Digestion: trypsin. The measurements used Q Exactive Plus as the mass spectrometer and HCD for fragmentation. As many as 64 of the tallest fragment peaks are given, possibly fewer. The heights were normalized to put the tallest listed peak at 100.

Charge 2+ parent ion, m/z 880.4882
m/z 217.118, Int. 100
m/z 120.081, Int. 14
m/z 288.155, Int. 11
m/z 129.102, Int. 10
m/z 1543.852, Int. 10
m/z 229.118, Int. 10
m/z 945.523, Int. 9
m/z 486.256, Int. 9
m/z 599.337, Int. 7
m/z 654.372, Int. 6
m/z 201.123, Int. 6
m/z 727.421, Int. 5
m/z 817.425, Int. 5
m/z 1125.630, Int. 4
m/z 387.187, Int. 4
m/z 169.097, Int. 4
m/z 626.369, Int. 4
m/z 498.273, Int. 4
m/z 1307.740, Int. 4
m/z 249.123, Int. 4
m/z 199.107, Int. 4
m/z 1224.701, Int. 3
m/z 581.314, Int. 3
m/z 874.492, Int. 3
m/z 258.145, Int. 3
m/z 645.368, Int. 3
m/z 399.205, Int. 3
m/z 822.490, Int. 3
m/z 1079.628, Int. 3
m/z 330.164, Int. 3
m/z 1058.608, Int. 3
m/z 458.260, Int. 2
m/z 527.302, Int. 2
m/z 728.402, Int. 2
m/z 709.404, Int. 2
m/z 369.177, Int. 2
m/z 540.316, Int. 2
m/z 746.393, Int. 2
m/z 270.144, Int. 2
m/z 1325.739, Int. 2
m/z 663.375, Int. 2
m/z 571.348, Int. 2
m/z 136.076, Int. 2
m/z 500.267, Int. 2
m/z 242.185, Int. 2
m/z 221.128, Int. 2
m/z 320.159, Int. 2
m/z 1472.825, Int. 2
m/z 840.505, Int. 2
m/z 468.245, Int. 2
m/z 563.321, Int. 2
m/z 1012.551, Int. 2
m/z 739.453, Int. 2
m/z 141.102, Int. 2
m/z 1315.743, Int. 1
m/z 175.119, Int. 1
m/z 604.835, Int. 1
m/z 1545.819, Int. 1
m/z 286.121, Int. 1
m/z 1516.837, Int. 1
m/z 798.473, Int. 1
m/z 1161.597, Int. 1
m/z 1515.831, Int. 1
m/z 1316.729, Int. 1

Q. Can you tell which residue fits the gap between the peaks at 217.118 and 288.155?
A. Gap of 71.037 observed, consistent with residue mass 71.037 for alanine (A).

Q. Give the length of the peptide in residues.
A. 17 residues.

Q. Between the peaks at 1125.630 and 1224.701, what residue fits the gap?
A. A gap of 99.071 fits valine (V), residue mass 99.068.

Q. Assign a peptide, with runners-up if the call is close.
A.
1) VETGVIKPGMLVTFAPT [0.99]

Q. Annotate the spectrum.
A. 120.081 -> imm(F), 141.102 -> int. AP-CO, 169.097 -> int. AP, 199.107 -> y2-H2O, 201.123 -> a2, 217.118 -> y2, 221.128 -> int. TF-CO, 229.118 -> b2, 242.185 -> int. IK, 249.123 -> int. TF, 258.145 -> int. TGV, 270.144 -> y3-H2O, 286.121 -> int. PGM, 288.155 -> y3, 320.159 -> int. TFA, 330.164 -> b3, 369.177 -> b4-H2O, 387.187 -> b4, 399.205 -> int. PGML, 458.260 -> a5, 468.245 -> b5-H2O, 486.256 -> b5, 498.273 -> int. PGMLV, 563.321 -> b11^2+, 581.314 -> y11^2+, 599.337 -> b6, 654.372 -> b13-H2O^2+, 663.375 -> b13^2+, 728.402 -> b14-NH3^2+, 1012.551 -> b10, 1125.630 -> b11, 1224.701 -> b12, 1307.740 -> b13-H2O, 1325.739 -> b13, 1472.825 -> b14, 1543.852 -> b15

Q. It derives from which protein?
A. Elongation factor 1-alpha (AXG93_4620s1140, A0A176VWX1), residues 255 to 271.